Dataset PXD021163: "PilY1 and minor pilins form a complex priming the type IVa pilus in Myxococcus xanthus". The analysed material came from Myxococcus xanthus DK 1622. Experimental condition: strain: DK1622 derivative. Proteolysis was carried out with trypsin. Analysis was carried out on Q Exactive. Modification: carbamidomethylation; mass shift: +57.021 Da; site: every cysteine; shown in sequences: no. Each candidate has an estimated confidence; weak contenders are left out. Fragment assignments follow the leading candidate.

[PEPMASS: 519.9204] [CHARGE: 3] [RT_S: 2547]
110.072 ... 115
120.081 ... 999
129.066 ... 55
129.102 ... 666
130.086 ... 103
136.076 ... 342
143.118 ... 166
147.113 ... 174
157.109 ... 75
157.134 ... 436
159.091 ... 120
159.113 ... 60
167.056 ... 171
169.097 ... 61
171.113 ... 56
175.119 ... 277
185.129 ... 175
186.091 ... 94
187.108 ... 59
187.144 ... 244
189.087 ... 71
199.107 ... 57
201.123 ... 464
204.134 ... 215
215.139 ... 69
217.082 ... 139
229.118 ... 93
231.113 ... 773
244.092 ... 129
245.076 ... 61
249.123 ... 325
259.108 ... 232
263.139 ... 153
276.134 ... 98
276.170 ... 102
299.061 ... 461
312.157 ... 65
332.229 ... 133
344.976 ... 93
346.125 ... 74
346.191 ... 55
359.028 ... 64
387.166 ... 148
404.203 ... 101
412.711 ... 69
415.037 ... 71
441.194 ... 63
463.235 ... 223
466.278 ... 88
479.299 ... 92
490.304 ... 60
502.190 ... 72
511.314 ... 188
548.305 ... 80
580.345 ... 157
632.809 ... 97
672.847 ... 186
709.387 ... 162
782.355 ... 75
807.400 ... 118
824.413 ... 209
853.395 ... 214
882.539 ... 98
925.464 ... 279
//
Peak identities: y1 = 147.113 | y2 = 204.134 | y3 = 332.229 | y4 = 479.299 | y5 = 580.345 | y6 = 709.387 | y7 = 824.413 | y7^2+ = 412.711 | y8 = 925.464 | y8^2+ = 463.235 | y1-H2O = 129.102 | y1-NH3 = 130.086 | y2-NH3 = 187.108 | y6-H2O^2+ = 346.191 | y11-NH3^2+ = 632.809 | b2-H2O = 259.108 | b3-H2O = 387.166 | b4-H2O = 502.190 | a2 = 249.123 | int. TN[Deamidated]E = 346.125 | F immonium = 120.081
Proposed peptide: EFQDITN[Deamidated]ETFKGK (confident, 99%)
Matched intensity: 40%; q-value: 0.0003; Residues the ladder does not order: E1-I5